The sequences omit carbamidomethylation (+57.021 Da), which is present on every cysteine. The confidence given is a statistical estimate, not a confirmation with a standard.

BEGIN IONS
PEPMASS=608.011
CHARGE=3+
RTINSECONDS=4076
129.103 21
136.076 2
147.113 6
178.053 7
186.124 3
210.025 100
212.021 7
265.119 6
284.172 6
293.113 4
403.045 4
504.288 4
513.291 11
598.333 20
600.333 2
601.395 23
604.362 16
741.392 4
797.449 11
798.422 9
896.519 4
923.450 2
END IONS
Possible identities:
  IVRDEQGKVTAIVEHK - 90%
PTMs: none | Calculated mass: 1821.0108 Da | Cleavages seen: 6 of 15 | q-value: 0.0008 | Stretches of unproven order: I1-Q6, T10-E14
Peak labels: 129.103 = y1-H2O; 797.449 = y7; 513.291 = b9^2; 798.422 = b7; 284.172 = y2; 147.113 = y1; 741.392 = b6; 896.519 = y8; 504.288 = b9-H2O^2

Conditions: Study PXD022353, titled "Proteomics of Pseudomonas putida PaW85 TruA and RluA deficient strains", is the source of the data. Sample origin: Pseudomonas putida KT2440. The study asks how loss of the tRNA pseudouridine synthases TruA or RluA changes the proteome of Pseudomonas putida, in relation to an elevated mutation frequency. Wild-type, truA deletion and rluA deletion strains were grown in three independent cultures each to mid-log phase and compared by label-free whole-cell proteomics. Proteins were digested with trypsin. Which instrument? LTQ Orbitrap XL.